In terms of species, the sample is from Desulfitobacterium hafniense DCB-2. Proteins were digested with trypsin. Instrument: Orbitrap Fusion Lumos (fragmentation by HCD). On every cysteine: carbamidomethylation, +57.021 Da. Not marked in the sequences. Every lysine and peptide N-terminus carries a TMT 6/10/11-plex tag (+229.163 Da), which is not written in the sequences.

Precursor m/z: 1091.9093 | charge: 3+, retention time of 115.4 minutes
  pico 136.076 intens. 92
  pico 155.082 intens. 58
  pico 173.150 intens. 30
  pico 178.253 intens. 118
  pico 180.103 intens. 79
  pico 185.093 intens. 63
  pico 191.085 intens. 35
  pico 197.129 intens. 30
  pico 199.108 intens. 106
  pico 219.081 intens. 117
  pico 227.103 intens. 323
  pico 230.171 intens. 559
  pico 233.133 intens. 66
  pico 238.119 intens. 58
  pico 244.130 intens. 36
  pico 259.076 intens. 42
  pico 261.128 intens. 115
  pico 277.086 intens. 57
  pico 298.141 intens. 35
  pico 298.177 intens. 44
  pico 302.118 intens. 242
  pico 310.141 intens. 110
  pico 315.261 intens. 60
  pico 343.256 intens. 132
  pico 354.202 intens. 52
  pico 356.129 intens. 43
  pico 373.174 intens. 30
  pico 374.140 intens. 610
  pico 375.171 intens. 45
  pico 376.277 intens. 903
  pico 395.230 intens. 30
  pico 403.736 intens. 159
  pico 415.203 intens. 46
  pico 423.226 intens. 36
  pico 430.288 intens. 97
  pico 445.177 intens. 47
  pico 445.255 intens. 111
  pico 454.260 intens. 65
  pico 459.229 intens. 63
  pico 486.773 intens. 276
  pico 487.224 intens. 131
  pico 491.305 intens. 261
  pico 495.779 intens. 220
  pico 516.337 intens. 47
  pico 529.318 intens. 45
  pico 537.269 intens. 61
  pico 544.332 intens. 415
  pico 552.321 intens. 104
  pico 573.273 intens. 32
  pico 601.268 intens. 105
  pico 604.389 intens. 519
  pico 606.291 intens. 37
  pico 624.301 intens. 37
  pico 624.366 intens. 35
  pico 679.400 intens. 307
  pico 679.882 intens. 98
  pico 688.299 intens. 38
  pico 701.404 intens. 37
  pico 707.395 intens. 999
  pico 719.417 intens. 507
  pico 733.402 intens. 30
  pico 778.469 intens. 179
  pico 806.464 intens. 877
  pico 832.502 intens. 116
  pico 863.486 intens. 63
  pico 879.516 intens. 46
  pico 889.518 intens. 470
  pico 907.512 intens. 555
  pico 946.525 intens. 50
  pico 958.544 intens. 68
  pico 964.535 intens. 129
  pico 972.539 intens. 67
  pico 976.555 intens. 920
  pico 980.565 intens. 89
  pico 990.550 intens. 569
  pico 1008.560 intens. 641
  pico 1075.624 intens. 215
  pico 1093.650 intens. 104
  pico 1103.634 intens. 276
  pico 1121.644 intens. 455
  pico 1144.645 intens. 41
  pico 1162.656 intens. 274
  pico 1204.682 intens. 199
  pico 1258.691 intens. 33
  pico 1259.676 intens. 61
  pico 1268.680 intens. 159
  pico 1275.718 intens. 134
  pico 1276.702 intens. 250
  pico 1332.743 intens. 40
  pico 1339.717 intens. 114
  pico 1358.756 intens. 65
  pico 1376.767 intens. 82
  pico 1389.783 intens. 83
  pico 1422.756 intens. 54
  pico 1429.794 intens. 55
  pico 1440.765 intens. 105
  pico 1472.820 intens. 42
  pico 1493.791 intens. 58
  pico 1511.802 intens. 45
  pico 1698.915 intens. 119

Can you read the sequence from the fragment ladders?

The precursor sits at m/z 1091.9093 with charge 3+, so the neutral mass is 3272.706 Da.

In the y series, reading runs from the C-terminus and begins at water plus a proton (19.018):
y1 376.277: +357.259 = K(+229.16)
y2 491.305: +115.028 = D
y3 604.389: +113.084 = L/I
y4 719.417: +115.028 = D
y5 832.502: +113.085 = L/I
y6 889.518: +57.016 = G
y7 976.555: +87.037 = S
y8 1075.624: +99.069 = V
y9 1162.656: +87.032 = S
y10 1276.702: +114.046 = N
y11 1389.783: +113.081 = L/I
Last y -> MH+ (whole peptide): 1883.93 = residues not identified by this step

The b series goes from the N-terminus, and its starting value is a proton (1.007):
b1 343.256: +342.249 = L/I with the terminal +229.16
b2 430.288: +87.032 = S
b3 544.332: +114.044 = N
b4 707.395: +163.063 = Y
b5 806.464: +99.069 = V
b6 907.512: +101.048 = T
b7 1008.560: +101.048 = T
b8 1121.644: +113.084 = L/I
b9 1268.680: +147.036 = M(+15.99)
b10 1339.717: +71.037 = A
b11 1440.765: +101.048 = T
b12 1511.802: +71.037 = A

Between the cleavages of b 1511.802 and y 1389.783, by the precursor mass: 373.14 = residues not identified by this step

The steps fix LSNYVTTLM(+15.99)ATA[gap 373.14]LNSVSGLDLDK, where a mass stands for residues that they leave open. Leu and Ile weigh the same, so both are written L.

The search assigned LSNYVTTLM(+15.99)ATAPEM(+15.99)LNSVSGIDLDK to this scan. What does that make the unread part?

373.14 = PEM(+15.99) (calculated 373.131)
Its calculated mass is 3272.693 Da, and the precursor gives 3272.706.

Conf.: very strong
Annotated peaks:
707.395: b4
976.555: y7
376.277: y1
806.464: b5
1008.560: b7
374.140: internal PEM(+15.99)
990.550: b7-H2O
230.171: tag ion
907.512: b6
604.389: y3
719.417: y4
889.518: y6
1121.644: b8
544.332: b3
227.103: internal PE
679.400: a4
1103.634: b8-H2O
1162.656: y9
491.305: y2
1276.702: y10
1075.624: y8
1204.682: b9-CH4SO
778.469: a5
1268.680: b9
1275.718: b10-CH4SO
343.256: b1
487.224: internal PEM(+15.99)L
1698.915: y14-CH4SO
219.081: internal M(+15.99)A
832.502: y5
261.128: internal LM(+15.99)
1339.717: b10
199.108: internal PE-CO
1440.765: b11
601.268: internal PEM(+15.99)LN
1093.650: a8
430.288: b2
136.076: imm(Y)
980.565: a7
1389.783: y11
1376.767: b11-CH4SO
958.544: y7-H2O
233.133: internal LM(+15.99)-CO
1259.676: y10-NH3
315.261: a1
1493.791: b12-H2O
277.086: internal EM(+15.99)
1422.756: b11-H2O
516.337: a3
445.177: internal APEM(+15.99)
879.516: a6
375.171: internal M(+15.99)LN
1511.802: b12
356.129: internal PEM(+15.99)-H2O
1472.820: y12-CH4SO
259.076: internal EM(+15.99)-H2O
1144.645: y9-H2O
688.299: internal PEM(+15.99)LNS
701.404: y4-H2O
244.130: internal ATA
191.085: internal M(+15.99)A-CO
298.141: internal APE
1258.691: y10-H2O
373.174: internal SGID